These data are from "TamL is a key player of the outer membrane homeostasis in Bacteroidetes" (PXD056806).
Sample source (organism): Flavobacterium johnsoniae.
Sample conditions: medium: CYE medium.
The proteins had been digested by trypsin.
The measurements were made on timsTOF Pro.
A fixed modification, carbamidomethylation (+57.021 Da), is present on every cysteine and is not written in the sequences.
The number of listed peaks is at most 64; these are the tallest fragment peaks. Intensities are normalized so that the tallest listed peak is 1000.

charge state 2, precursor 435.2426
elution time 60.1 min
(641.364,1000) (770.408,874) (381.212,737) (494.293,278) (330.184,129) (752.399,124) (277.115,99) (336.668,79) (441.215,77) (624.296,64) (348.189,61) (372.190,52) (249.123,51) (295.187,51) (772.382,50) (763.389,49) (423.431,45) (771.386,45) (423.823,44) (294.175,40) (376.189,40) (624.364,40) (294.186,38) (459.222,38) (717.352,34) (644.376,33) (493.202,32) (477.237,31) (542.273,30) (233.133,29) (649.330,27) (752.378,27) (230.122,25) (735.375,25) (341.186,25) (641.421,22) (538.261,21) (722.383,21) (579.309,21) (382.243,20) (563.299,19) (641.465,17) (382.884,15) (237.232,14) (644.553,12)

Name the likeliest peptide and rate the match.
{"VEFISFK": 0.99}

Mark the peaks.
294.19 → y2
348.19 → a3
376.19 → b3
381.21 → y3
477.24 → int EFIS
494.29 → y4
641.36 → y5
752.40 → y6-H2O
770.41 → y6